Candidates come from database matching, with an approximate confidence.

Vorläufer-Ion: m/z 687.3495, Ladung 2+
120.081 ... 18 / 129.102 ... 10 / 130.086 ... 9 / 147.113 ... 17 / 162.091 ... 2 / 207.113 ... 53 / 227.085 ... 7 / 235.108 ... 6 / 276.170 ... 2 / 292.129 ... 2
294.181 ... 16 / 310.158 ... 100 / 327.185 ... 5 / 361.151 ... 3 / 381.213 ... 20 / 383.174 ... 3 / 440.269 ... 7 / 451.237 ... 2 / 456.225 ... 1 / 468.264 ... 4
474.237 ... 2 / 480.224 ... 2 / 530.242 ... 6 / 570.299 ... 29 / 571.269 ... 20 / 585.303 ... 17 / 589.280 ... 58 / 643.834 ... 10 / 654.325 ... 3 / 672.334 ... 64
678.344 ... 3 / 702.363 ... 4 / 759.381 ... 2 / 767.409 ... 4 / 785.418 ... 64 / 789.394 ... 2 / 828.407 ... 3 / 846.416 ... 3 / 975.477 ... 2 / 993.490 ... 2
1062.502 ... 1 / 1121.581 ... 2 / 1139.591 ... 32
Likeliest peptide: SFK[Biotin]LSGFSFK (confidence 0.90)
Calculated mass: 1372.6849 Da; Mass error: -0.4 ppm; Cleavages seen: 9 of 9; Source protein: Myristoylated alanine-rich C-kinase substrate (MARCKS, P29966); Residues: 163-172; Species: Homo sapiens; Neutral mass: 1372.684 Da
Assigned peaks:
120.081 ... 18 immonium F / 129.102 ... 10 y1-H2O / 130.086 ... 9 y1-NH3 / 147.113 ... 17 y1 / 162.091 ... 2 ? / 207.113 ... 53 a2 / 227.085 ... 7 ? / 235.108 ... 6 b2 / 276.170 ... 2 y2-H2O / 292.129 ... 2 internal-SGF
294.181 ... 16 y2 / 310.158 ... 100 ? / 327.185 ... 5 ? / 361.151 ... 3 ? / 381.213 ... 20 y3 / 383.174 ... 3 ? / 440.269 ... 7 internal-K[Biotin]L-CO / 451.237 ... 2 ? / 456.225 ... 1 ? / 468.264 ... 4 internal-K[Biotin]L
474.237 ... 2 ? / 480.224 ... 2 ? / 530.242 ... 6 ? / 570.299 ... 29 y8^2 / 571.269 ... 20 b3-H2O / 585.303 ... 17 y5 / 589.280 ... 58 b3 / 643.834 ... 10 y9^2 / 654.325 ... 3 y6-H2O / 672.334 ... 64 y6
678.344 ... 3 parent-H2O^2 / 702.363 ... 4 b4 / 759.381 ... 2 ? / 767.409 ... 4 y7-H2O / 785.418 ... 64 y7 / 789.394 ... 2 b5 / 828.407 ... 3 b6-H2O / 846.416 ... 3 b6 / 975.477 ... 2 b7-H2O / 993.490 ... 2 b7
1062.502 ... 1 b8-H2O / 1121.581 ... 2 y8-H2O / 1139.591 ... 32 y8

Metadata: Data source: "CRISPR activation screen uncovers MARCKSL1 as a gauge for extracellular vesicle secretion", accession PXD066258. The biological material was derived from Homo sapiens. The protein sample was treated with trypsin for digestion. MS/MS fragmentation: HCD.